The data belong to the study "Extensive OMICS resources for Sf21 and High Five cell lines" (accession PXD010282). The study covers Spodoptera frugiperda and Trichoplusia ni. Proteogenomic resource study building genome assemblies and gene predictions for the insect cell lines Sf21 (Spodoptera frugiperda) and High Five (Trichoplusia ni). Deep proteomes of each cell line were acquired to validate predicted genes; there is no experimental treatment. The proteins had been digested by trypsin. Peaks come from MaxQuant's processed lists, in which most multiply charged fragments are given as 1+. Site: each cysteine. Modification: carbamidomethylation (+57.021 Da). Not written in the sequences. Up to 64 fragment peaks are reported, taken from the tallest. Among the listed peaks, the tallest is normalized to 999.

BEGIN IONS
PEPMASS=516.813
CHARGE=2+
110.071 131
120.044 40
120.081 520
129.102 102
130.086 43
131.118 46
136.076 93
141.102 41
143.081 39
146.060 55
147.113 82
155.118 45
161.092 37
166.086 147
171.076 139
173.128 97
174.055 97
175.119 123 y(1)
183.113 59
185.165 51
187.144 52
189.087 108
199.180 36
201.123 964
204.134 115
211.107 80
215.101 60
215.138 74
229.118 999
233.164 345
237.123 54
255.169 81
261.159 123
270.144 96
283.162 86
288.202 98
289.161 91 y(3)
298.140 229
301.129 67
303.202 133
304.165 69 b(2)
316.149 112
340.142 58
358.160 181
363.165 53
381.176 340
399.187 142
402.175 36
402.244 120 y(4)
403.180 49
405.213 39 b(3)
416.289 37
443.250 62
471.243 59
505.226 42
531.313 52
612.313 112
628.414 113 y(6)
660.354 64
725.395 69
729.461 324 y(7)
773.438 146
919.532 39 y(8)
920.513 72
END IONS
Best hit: IW[Trp->Kynurenin]TLLLGGR, 40%
Precursor neutral mass: 1031.611 Da